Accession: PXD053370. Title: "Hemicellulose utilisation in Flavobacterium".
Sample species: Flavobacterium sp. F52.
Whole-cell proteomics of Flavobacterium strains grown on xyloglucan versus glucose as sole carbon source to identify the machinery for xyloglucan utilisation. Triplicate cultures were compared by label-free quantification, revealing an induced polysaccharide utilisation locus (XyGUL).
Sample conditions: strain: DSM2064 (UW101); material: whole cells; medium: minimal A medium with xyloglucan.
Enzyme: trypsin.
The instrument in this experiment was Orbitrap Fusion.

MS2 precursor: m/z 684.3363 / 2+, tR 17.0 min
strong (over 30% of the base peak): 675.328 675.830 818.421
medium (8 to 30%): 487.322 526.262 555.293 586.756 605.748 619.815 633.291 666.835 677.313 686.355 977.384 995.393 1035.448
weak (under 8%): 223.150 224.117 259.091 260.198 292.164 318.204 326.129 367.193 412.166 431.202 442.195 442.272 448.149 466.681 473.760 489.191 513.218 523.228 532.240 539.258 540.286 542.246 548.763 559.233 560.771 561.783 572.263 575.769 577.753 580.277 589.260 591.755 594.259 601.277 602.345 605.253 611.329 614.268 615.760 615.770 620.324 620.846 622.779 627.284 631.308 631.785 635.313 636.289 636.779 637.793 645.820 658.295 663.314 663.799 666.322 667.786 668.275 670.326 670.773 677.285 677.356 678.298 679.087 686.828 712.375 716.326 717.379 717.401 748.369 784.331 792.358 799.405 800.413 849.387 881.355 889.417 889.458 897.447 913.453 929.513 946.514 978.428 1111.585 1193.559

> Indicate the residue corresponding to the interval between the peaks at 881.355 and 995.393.
Observed difference: 114.038. Matching residue: asparagine (N). Residue mass: 114.043.

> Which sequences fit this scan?
EEYKTDDNLIK
Assignment confidence: firm
Could also be: none

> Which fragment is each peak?
m/z 259.09: b2
m/z 260.20: y2
m/z 292.16: int. YK
m/z 473.76: y8(2+)
m/z 487.32: y4
m/z 489.19: b8-H2O(2+)
m/z 532.24: b4-H2O
m/z 555.29: y9(2+)
m/z 602.35: y5
m/z 619.82: y10(2+)
m/z 633.29: b5-H2O
m/z 675.33: p-H2O(2+)
m/z 675.83: p-NH3(2+)
m/z 717.38: y6
m/z 800.41: y7-H2O
m/z 818.42: y7
m/z 881.36: b7
m/z 946.51: y8
m/z 977.38: b8-H2O
m/z 995.39: b8

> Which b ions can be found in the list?
b2, b7 and b8.

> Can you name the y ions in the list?
y2, y4, y5, y6, y7, y8, y9 and y10.

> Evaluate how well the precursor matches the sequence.
The deviation from the calculated m/z of 684.3381 is -2.6 ppm.